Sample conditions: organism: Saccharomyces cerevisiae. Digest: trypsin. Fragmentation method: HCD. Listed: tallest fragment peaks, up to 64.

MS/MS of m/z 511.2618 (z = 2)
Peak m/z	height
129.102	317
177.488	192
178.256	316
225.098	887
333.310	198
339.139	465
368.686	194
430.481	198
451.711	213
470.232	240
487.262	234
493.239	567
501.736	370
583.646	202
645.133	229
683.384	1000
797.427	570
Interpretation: SHNPVPSQR, probability 0.90
Mods: none; Molecular formula: C42H68N16O14; Precursor error: -1.0 ppm; Explained intensity: 53%; Neutral mass: 1020.509 Da; Order not fixed by the main ion series: S1-H2, P4-V5, P6-R9
What each peak is: 225.098 (b2+), 339.139 (b3+), 470.232 (y4-NH3+), 487.262 (y4+), 683.384 (y6+), 797.427 (y7+)